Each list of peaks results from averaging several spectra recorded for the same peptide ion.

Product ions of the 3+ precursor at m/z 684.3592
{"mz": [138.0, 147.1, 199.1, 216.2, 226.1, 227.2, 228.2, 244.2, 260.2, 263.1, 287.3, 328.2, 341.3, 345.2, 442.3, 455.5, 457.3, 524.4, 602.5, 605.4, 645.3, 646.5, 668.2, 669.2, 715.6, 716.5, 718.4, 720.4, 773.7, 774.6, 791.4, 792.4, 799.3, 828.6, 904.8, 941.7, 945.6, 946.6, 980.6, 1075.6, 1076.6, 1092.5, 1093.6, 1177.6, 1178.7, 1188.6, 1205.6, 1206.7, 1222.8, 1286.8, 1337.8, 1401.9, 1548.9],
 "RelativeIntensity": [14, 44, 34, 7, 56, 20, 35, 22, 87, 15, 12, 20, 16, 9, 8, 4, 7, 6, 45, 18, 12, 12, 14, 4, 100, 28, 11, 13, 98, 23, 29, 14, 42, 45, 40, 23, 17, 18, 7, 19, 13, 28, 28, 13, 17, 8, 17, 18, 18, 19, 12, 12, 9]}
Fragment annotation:
y1: 147.1
y2: 260.2
y5: 602.5
y6: 715.6
y7: 828.6
y8: 941.7
y13++: 773.7
y15++: 904.8
b2: 244.2
b2-H2O: 226.1
b6-H2O: 791.4
b8-H2O: 945.6
b9-H2O: 1092.5
b9-NH3: 1093.6
b10-H2O: 1205.6
a2: 216.2
y6 13C: 716.5
Peptide: ENFDFRPGM(ox)IIINLDLK (firm)
Modifications: oxidation on M9
Calculated mass: 2050.0557 Da
Share of listed intensity explained: 57%
Bond coverage: 8 of 16

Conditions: Sample organism: Zea mays. Peptides were fragmented with HCD. Expect fragment mass errors of up to 0.5 m/z.